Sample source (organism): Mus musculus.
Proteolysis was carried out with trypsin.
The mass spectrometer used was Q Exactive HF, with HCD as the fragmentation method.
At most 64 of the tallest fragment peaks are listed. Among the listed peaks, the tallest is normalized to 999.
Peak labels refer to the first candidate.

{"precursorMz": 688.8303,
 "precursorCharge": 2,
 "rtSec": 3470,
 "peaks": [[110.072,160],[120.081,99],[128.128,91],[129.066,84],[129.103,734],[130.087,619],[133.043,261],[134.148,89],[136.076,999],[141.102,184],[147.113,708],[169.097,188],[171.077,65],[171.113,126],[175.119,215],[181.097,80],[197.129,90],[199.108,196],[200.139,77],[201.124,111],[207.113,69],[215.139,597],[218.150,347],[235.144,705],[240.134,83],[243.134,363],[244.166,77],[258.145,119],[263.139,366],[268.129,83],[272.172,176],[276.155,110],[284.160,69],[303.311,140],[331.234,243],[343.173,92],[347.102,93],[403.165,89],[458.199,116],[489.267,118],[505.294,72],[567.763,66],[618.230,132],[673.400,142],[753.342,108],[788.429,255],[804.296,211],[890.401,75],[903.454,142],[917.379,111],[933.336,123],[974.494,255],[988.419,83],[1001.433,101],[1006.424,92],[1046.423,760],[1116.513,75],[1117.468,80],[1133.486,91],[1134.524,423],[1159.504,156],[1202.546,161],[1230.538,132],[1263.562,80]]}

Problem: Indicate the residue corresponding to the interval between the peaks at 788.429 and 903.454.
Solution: With a residue mass of 115.027, aspartate (D) matches the gap of 115.025.

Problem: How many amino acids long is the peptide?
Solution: Peptide length = 12 residues.

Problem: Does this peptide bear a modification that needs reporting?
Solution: Yes. What should be reported: carbamidomethylation on C3.

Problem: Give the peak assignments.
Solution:
* 147.113 = y1
* 218.150 = y2
* 331.234 = y3
* 673.400 = y6
* 788.429 = y7
* 903.454 = y8
* 974.494 = y9
* 1134.524 = y10
* 567.763 = y10++
* 1263.562 = y11
* 243.134 = b2
* 403.165 = b3
* 1046.423 = b9
* 1159.504 = b10
* 1230.538 = b11
* 129.103 = y1-H2O
* 130.087 = y1-NH3
* 200.139 = y2-H2O
* 201.124 = y2-NH3
* 1116.513 = y10-H2O
* 215.139 = a2
* 1202.546 = a11
* 343.173 = internal-DRA
* 347.102 = internal-C[Carbamidomethyl]AD
* 458.199 = internal-ADDR
* 133.043 = imm(C(cam))

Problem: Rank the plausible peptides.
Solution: LEC[Carbamidomethyl]ADDRADLAK
Match confidence: 0.99
Runners-up: -

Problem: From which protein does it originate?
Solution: Albumin (ALB, P02769, Bos taurus), residues 274 to 285 (shared; other genes: 1).

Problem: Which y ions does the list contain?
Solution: y1, y2, y3, y6, y7, y8, y9, y10 and y11.

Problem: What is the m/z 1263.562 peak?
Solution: Peak at m/z 1263.562, assigned y11: the last 11 residues (ECADDRADLAK), charge 1+.